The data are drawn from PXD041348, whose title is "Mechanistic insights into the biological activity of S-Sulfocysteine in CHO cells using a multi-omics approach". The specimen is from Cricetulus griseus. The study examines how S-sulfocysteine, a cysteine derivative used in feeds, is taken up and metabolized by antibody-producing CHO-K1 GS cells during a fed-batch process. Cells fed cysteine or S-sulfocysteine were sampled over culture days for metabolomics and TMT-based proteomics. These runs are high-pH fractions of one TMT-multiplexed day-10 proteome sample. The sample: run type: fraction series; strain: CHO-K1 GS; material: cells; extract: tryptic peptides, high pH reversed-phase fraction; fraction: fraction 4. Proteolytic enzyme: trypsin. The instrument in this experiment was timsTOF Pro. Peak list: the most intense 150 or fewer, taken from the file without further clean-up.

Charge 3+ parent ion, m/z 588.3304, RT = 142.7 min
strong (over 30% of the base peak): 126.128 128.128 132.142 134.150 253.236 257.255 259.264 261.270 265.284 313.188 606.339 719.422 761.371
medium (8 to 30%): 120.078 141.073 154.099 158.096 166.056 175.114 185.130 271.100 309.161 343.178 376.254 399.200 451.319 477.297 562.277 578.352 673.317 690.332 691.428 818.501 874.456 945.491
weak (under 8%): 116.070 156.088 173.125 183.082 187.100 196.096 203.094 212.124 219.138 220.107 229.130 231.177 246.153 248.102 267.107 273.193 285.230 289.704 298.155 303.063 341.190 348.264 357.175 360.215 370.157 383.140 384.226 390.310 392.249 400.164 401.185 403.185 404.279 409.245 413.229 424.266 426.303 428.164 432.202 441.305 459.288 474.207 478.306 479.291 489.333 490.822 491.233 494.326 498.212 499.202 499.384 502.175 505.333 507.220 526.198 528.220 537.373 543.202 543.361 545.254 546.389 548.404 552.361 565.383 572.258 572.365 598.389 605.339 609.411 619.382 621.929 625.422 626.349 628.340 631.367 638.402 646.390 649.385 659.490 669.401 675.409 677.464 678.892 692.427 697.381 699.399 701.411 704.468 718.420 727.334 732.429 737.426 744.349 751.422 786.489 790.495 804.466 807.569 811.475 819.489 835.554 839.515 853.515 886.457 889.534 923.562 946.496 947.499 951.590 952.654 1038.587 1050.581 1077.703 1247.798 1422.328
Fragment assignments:
* 246.153 = y2 +AR
* 491.233 = y4 +MN
* 562.277 = y5 +A
* 690.332 = y6 +Q
* 761.371 = y7 +A
* 874.456 = y8 +L
* 945.491 = y9 +A
* 376.254 = b1 +(tmtpro)-A
* 477.297 = b2 +T
* 606.339 = b3 +E
* 719.422 = b4 +L
* 818.501 = b5 +V
* 889.534 = b6 +A
* 229.130 = y2-NH3
* 343.178 = y3-NH3
* 474.207 = y4-NH3
* 545.254 = y5-NH3
* 673.317 = y6-NH3
* 744.349 = y7-NH3
* 459.288 = b2-H2O
* 701.411 = b4-H2O
* 578.352 = a3
* 691.428 = a4
* 790.495 = a5
* 313.188 = int(LAQ)
* 384.226 = int(ALAQ)
* 126.128 = tag reporter
* 128.128 = tag reporter
* 132.142 = tag reporter
* 134.150 = tag reporter
* 692.427 = a4 iso1
* 946.496 = y9 iso1
* 947.499 = y9 iso2
Likeliest peptide: (tmtpro)-ATELVALAQAMNAR
Estimated confidence: very strong
Mods: a TMTpro tag on the N-terminus | Molecular formula: C69[13C]7H132N20[15N]2O23S | Precursor error: -2.2 ppm | Intensity explained: 45% | Bond coverage: 11 of 13 | Protein: Ubiquitin-like modifier-activating enzyme 1 (Uba1, G3IBG3) | Location: 355-368 | Taxon: Cricetulus griseus | Precursor neutral mass: 1761.969 Da | Cleavage: one end was not made by the enzyme | Residues whose order the peaks leave open: M11-N12, A13-R14